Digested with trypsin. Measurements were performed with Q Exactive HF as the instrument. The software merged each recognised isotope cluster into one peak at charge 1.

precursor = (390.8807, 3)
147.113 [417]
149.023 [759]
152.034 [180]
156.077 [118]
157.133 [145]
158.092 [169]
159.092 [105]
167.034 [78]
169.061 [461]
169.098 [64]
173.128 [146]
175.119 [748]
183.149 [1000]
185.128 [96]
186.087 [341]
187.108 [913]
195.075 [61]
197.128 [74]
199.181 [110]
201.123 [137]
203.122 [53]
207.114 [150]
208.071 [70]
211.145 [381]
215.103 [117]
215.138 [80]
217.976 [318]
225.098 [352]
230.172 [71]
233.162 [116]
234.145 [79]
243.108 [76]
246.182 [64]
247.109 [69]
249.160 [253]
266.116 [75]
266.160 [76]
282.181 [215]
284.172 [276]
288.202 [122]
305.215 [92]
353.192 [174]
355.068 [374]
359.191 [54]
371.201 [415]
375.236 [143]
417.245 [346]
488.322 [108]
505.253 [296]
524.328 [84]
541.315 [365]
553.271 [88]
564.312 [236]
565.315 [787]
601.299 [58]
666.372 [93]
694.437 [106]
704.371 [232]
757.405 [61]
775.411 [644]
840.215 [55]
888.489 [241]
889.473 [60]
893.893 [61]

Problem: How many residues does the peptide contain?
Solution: Residue count: 11.

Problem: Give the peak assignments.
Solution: 147.113 = y1, 284.172 = y2, 371.201 = y3, 541.315 = y5, 704.371 = y6, 775.411 = y7, 888.489 = y8, 186.087 = b2, 266.160 = y2-H2O, 353.192 = y3-H2O, 757.405 = y7-H2O, 169.061 = b2-NH3, 266.116 = b3-NH3, 158.092 = a2, 282.181 = internal-PLA

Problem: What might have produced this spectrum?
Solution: ANPLAYGISHK
Confidence in the match: almost certain, 99%
Close rivals: -

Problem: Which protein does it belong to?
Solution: Activating signal cointegrator 1 complex subunit 3 (ASCC3, Q8N3C0), residues 928 to 938.

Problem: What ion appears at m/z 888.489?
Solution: Assignment for m/z 888.489: y8, i.e. the last 8 residues (LAYGISHK), charge 1+.

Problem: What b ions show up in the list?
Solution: b2.